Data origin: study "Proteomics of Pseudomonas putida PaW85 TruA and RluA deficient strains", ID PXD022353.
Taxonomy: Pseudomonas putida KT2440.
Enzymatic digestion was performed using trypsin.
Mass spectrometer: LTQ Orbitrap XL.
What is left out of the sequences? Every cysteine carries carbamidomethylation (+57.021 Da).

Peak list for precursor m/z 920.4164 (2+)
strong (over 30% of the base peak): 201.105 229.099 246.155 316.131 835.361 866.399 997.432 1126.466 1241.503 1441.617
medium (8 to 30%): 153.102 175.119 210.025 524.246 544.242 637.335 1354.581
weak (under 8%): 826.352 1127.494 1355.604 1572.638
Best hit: VAPMSLDEMNDIYDAR
Certainty: 99%
Modifications: none | Precursor mass error: +0.2 ppm | Species: Pseudomonas putida | Residues the ladder does not order: V1-A2, N10-D11, Y13-D14
Ions assigned: y14(2+) = 835.361, y12 = 1441.617, y2 = 246.155, y10 = 1241.503, PM-CO internal = 201.105, PMS internal = 316.131, y8 = 997.432, PM internal = 229.099, y9 = 1126.466, y7 = 866.399, y11 = 1354.581, b2-H2O = 153.102, y4 = 524.246, y5 = 637.335, y1 = 175.119, PMSLD internal = 544.242, y14-H2O(2+) = 826.352, y13 = 1572.638